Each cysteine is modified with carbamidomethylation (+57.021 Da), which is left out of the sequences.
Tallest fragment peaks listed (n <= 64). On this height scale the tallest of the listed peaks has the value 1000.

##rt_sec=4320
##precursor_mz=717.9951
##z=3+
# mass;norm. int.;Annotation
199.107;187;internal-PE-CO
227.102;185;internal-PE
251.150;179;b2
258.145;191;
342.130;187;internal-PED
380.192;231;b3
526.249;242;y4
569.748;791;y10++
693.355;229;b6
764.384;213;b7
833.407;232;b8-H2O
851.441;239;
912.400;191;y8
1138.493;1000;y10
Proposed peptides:
- IHELEAASYPEDEAATYDK 90%
Modifications: none; Calculated mass: 2150.9644 Da; Precursor mass error: -0.4 ppm; Bond coverage: 7 of 18; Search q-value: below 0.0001; Protein's organism: Chlamydomonas reinhardtii; Observed mass: 2150.963 Da

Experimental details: Organism of origin: Chlamydomonas reinhardtii. The sample: material: soluble secretome of mating gametes; extract: SDS-PAGE gel slice, tryptic digest. Cleaved with trypsin. MS/MS acquired on Orbitrap Fusion.